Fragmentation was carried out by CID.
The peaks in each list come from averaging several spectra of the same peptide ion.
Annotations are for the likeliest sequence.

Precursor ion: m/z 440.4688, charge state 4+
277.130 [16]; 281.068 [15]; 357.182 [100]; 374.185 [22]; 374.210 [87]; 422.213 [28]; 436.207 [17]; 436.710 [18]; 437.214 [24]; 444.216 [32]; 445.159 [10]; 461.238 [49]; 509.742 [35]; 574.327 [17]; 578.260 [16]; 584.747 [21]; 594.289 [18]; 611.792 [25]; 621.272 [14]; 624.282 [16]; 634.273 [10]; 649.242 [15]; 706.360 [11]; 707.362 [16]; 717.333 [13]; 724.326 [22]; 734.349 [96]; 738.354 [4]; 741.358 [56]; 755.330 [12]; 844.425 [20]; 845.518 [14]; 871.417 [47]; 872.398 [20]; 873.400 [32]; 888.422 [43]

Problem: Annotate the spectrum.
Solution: y3-NH3 (357.182), b6 (734.349), y3 (374.210), y6 (741.358), b4 (461.238), b7 (871.417), y7 (888.422), b8++ (509.742), b4-NH3 (444.216), b10++ (611.792), y6-NH3 (724.326), y9-NH3++ (584.747), y5 (594.289), b7++ iso1 (436.710), b7++ (436.207), b5 (574.327), b6-NH3 (717.333), a6 (706.360), int(C[Carbamidomethyl]HF) (445.159)

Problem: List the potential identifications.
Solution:
1) KFNAIC[Carbamidomethyl]HFFGYQAR (confidence 0.99)